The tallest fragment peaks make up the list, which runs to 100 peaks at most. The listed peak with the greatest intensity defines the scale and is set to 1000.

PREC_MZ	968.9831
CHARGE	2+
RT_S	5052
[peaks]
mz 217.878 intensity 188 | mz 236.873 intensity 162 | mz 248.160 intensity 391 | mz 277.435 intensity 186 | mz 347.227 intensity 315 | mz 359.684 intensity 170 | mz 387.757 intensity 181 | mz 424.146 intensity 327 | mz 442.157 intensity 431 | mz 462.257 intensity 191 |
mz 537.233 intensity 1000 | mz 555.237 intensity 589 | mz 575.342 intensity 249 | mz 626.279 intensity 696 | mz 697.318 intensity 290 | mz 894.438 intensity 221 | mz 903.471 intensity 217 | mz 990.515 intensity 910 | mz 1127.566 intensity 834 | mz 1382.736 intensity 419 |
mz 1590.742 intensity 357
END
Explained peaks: 347.23 [y3], 462.26 [y4], 537.23 [b4-H2O], 555.24 [b4], 894.44 [y8-NH3], 1127.57 [b10], 1382.74 [y13], 1590.74 [b14]
Shortlist: {"YEVYVVTTATNHPDSLK": "probable"}
Mods: none
Calculated mass: 1935.9578 Da
Share of listed intensity explained: 47%
Bond coverage: 4 of 16
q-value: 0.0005
Residues the ladder does not order: Y1-Y4, V5-T10, N11-P13, S15-K17

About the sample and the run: Organisms in this study: Escherichia coli and Bacillus subtilis subsp. subtilis 6051-HGW. Digestion protease: trypsin. Measured on Q Exactive Plus (HCD).